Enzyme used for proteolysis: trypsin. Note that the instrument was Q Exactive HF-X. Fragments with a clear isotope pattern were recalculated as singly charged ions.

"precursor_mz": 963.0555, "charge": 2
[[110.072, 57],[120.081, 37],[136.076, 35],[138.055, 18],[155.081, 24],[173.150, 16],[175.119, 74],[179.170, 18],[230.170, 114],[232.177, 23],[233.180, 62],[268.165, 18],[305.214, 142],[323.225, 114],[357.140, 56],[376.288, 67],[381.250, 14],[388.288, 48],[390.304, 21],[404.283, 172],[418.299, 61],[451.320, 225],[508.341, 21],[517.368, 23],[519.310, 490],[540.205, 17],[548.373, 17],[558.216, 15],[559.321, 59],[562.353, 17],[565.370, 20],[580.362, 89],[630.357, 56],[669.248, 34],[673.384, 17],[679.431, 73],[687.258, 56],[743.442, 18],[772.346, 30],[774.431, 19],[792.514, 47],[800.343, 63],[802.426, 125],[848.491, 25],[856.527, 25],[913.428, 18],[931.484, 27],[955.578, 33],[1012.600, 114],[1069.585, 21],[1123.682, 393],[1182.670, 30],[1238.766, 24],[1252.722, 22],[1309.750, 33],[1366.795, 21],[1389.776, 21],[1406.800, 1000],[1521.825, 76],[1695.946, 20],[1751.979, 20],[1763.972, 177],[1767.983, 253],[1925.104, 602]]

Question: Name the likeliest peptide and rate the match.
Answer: (tmtpro)-VDPGEPGLLIAPVTSR
Reliability: 99%

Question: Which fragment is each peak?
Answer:
175.119 y1
559.321 y5
630.357 y6
743.442 y7
856.527 y8
1123.682 y11
1252.722 y12
1309.750 y13
1406.800 y14
1521.825 y15
404.283 b1
519.310 b2
673.384 b4
802.426 b5
1069.585 b8
1182.670 b9
1366.795 b11
1389.776 y14-NH3
376.288 a1
774.431 a5
1925.104 precursor
155.081 internal-PG
268.165 internal-PGL
381.250 internal-PGLL
565.370 internal-PGLLIA
305.214 cleaved tag

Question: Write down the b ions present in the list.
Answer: b1, b2, b4, b5, b8, b9 and b11.

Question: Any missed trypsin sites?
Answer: Zero missed sites.